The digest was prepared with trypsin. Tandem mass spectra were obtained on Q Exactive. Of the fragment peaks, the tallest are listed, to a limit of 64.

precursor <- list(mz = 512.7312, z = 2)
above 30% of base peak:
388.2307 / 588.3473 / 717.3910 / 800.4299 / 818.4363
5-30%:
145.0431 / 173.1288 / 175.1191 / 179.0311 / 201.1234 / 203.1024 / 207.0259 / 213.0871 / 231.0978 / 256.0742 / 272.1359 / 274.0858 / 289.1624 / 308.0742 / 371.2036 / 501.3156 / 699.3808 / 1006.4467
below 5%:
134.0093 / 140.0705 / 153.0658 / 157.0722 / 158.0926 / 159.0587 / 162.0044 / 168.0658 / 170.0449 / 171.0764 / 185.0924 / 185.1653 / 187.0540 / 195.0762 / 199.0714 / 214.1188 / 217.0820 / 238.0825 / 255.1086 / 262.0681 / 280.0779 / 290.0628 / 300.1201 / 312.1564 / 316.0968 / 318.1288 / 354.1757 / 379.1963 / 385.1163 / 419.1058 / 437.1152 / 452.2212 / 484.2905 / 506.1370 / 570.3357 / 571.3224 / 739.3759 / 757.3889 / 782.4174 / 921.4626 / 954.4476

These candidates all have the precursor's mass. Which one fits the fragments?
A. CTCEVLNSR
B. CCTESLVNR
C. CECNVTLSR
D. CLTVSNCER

B fits best. b and y ions matched: 6 for A, 10 for B, 2 for C and 2 for D.

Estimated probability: 99%
Annotation:
158.0926,y1-NH3
173.1288,int. SL-CO
175.1191,y1
179.0311,a2
199.0714,int. ES-H2O
201.1234,int. SL
203.1024,int. TE-CO
207.0259,b2
213.0871,int. TE-H2O
214.1188,int. VN
217.0820,int. ES
231.0978,int. TE
272.1359,y2-NH3
280.0779,a3
289.1624,y2
290.0628,b3-H2O
300.1201,int. TES-H2O
308.0742,b3
318.1288,int. TES
371.2036,y3-NH3
388.2307,y3
419.1058,b4-H2O
437.1152,b4
452.2212,y8-H2O^2+
484.2905,y4-NH3
501.3156,y4
506.1370,b5-H2O
570.3357,y5-H2O
571.3224,y5-NH3
588.3473,y5
699.3808,y6-H2O
717.3910,y6
800.4299,y7-H2O
818.4363,y7